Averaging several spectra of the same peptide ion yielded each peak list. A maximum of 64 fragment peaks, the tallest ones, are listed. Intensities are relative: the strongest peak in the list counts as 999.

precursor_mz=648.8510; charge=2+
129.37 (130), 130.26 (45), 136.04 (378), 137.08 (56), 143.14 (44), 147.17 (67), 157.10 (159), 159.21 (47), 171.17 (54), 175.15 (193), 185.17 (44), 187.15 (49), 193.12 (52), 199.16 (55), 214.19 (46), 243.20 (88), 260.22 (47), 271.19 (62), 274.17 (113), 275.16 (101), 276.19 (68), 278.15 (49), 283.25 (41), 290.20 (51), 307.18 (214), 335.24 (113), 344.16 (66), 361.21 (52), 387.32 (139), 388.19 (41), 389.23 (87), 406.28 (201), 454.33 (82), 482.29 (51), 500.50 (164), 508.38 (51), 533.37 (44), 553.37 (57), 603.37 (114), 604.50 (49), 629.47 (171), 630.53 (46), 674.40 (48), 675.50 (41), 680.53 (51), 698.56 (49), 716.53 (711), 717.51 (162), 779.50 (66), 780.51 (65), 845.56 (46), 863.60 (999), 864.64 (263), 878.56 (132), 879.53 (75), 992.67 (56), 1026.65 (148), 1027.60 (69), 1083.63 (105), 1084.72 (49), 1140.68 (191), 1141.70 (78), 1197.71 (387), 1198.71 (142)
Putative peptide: VGGGYFSEIIVR
Reliability: almost certain, 99%
PTMs: none | Formula: C60H93N15O17 | Share of listed intensity explained: 69% | Bond coverage: 11 of 11 | Stretches of unproven order: none
Fragment assignments: 136.04 [Imm-Y]; 157.10 [b2]; 175.15 [y1]; 214.19 [b3]; 243.20 [a4]; 271.19 [b4]; 274.17 [y2]; 387.32 [y3]; 388.19 [y3 isotope]; 406.28 [a5]; 500.50 [y4]; 553.37 [a6]; 629.47 [y5]; 630.53 [y5 isotope]; 698.56 [y6-H2O]; 716.53 [y6]; 717.51 [y6 isotope]; 779.50 [b8-H2O]; 845.56 [y7-H2O]; 863.60 [y7]; 864.64 [y7 isotope]; 1026.65 [y8]; 1027.60 [y8 isotope]; 1083.63 [y9]; 1084.72 [y9 isotope]; 1140.68 [y10]; 1141.70 [y10 isotope]; 1197.71 [y11]; 1198.71 [y11 isotope]

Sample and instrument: Sample organism: Zea mays. The fragments were produced by HCD. MS2 resolution: low (0.5 m/z tolerance).